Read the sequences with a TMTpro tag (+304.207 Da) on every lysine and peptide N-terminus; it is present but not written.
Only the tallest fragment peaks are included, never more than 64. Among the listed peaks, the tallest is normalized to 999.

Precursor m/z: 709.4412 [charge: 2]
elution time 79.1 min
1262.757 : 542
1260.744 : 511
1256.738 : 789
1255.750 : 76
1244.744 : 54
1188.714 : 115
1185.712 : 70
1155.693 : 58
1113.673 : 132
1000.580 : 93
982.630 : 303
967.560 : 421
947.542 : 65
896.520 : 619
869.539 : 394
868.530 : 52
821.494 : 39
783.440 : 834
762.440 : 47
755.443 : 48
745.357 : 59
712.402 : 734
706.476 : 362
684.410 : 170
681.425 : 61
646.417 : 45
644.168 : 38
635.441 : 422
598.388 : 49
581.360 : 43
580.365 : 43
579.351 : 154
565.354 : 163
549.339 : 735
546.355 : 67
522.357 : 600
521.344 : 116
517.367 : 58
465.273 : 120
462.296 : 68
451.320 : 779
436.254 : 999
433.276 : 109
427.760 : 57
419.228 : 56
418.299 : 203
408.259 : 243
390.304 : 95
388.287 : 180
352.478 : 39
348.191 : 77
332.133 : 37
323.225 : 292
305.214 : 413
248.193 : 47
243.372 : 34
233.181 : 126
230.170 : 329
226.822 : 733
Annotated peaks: y1 = 451.32, y2 = 522.36, y3 = 635.44, y4 = 706.48, y5 = 869.54, y6 = 982.63, b1 = 436.25, b2 = 549.34, b3 = 712.40, b4 = 783.44, b5 = 896.52, b6 = 967.56, a1 = 408.26, a2 = 521.34, a3 = 684.41, a4 = 755.44, a5 = 868.53, int(LYA) = 348.19, int(YALA) = 419.23, tag ion = 305.21
First choice: MLYALAK
Certainty: firm
Formula: C54[13C]14H114N10[15N]4O15S
Calculated mass: 1416.8660 Da
Precursor mass error: +1.3 ppm
Cleavages seen: 6 of 6
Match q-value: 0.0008
Order not fixed by the main ion series: none

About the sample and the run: Digest: trypsin. Instrument for these spectra: Orbitrap Fusion Lumos.